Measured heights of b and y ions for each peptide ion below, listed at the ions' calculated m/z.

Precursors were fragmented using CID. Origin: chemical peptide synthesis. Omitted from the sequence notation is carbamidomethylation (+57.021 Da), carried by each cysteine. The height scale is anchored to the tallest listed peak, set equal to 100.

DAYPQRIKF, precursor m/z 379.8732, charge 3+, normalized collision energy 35
187.071:8 "b2"; 282.187:1 "y4++"; 350.135:5 "b3"; 394.742:76 "y6++"; 476.274:100 "y7++"; 511.793:3 "y8++"

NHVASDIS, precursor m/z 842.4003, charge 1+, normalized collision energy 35
252.109:5 "b2"; 334.161:3 "y3"; 351.178:19 "b3"; 422.215:6 "b4"; 509.247:6 "b5"; 591.298:4 "y6"
624.274:34 "b6"; 728.357:4 "y7"; 737.358:100 "b7"

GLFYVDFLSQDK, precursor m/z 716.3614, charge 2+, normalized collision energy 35
262.140:9 "y2"; 318.181:16 "b3"; 390.198:15 "y3"; 477.230:100 "y4"; 481.245:17 "b4"; 557.774:2 "y9++"
580.313:37 "b5"; 590.314:22 "y5"; 631.309:59 "y10++"; 687.851:1 "y11++"; 695.340:13 "b6"; 737.383:24 "y6"
842.408:14 "b7"; 852.410:92 "y7"; 951.478:57 "y8"; 955.492:68 "b8"; 1042.524:16 "b9"; 1114.542:38 "y9"
1170.583:7 "b10"; 1261.610:10 "y10"; 1285.610:6 "b11"

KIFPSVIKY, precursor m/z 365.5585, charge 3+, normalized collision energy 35
182.081:16 "y1"; 212.134:7 "y3++"; 242.186:3 "b2"; 243.657:3 "b4++"; 261.668:17 "y4++"; 287.173:23 "b5++"
305.184:1 "y5++"; 310.176:12 "y2"; 336.708:11 "b6++"; 353.710:100 "y6++"; 389.255:7 "b3"; 393.250:4 "b7++"
423.260:85 "y3"; 427.245:2 "y7++"; 457.297:7 "b8++"; 486.307:4 "b4"; 522.329:29 "y4"; 573.340:21 "b5"
609.361:4 "y5"; 672.408:5 "b6"

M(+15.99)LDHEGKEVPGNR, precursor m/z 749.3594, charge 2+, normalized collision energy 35
443.236:100 "y4"; 513.213:8 "b4"; 542.305:42 "y5"; 561.786:69 "y10++"; 619.300:8 "y11++"; 642.255:23 "b5"
671.347:27 "y6"; 675.842:4 "y12++"; 699.277:12 "b6"; 799.442:12 "y7"; 827.372:8 "b7"; 856.464:50 "y8"
956.414:8 "b8"; 985.506:19 "y9"; 1055.483:62 "b9"; 1122.565:15 "y10"

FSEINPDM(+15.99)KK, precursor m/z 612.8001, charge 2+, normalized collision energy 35
235.108:4 "b2"; 364.150:19 "b3"; 374.687:6 "y6++"; 431.229:3 "y7++"; 477.234:19 "b4"; 495.750:3 "y8++"
537.270:1 "y4"; 539.747:5 "b9++"; 591.277:1 "b5"; 748.366:100 "y6"; 861.450:9 "y7"; 990.492:3 "y8"
1078.487:2 "b9"

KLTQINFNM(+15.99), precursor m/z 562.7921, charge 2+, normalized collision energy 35
166.053:6 "y1"; 242.186:12 "b2"; 280.096:29 "y2"; 343.234:14 "b3"; 427.165:32 "y3"; 471.293:23 "b4"
480.269:10 "b8++"; 541.208:95 "y4"; 584.377:100 "b5"; 654.292:24 "y5"; 698.420:38 "b6"; 782.350:12 "y6"
845.488:41 "b7"; 883.398:12 "y7"; 959.531:35 "b8"

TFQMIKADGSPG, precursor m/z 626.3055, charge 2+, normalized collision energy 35
249.123:5 "b2"; 260.124:4 "y3"; 317.146:3 "y4"; 377.182:8 "b3"; 432.173:4 "y5"; 502.247:28 "y10++"
503.210:6 "y6"; 508.222:10 "b4"; 540.263:3 "b10++"; 575.782:4 "y11++"; 588.790:4 "b11++"; 631.305:3 "y7"
744.389:18 "y8"; 749.401:3 "b6"; 820.439:6 "b7"; 875.429:24 "y9"; 935.466:14 "b8"; 992.487:8 "b9"
1003.488:18 "y10"; 1079.519:100 "b10"

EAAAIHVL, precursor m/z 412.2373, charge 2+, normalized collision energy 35
132.102:2 "y1"; 201.087:2 "b2"; 231.170:3 "y2"; 272.124:1 "b3"; 276.679:3 "y5++"; 297.156:22 "b6++"
312.197:19 "y6++"; 343.161:2 "b4"; 368.229:84 "y3"; 481.313:100 "y4"; 552.350:30 "y5"; 623.388:10 "y6"

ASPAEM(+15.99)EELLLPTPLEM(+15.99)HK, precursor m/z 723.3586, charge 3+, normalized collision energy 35
385.697:8 "y6++"; 456.209:100 "b5"; 484.747:62 "y8++"; 541.289:15 "y9++"; 770.387:15 "y6"; 856.934:15 "y14++"
921.455:15 "y15++"; 956.973:8 "y16++"; 968.487:54 "y8"; 1005.500:77 "y17++"; 1087.498:15 "b10"; 1200.582:8 "b11"

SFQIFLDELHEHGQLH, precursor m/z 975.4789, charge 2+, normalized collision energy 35
363.166:15 "b3"; 397.219:2 "y3"; 454.241:22 "y4"; 476.250:12 "b4"; 485.746:3 "y8++"; 550.268:2 "y9++"
591.300:36 "y5"; 607.781:3 "y10++"; 623.319:12 "b5"; 664.323:3 "y11++"; 720.342:26 "y6"; 736.403:10 "b6"
737.857:16 "y12++"; 748.862:2 "b12++"; 777.373:6 "b13++"; 794.399:24 "y13++"; 841.402:81 "b14++"; 851.430:10 "b7"
857.401:64 "y7"; 858.429:48 "y14++"; 897.944:100 "b15++"; 931.963:3 "y15++"; 980.472:6 "b8"; 1093.556:11 "b9"
1099.528:45 "y9"; 1214.555:61 "y10"; 1230.615:22 "b10"; 1327.639:42 "y11"; 1359.658:27 "b11"; 1474.707:43 "y12"
1496.717:21 "b12"; 1553.738:6 "b13"; 1587.791:9 "y13"; 1681.797:14 "b14"; 1794.881:23 "b15"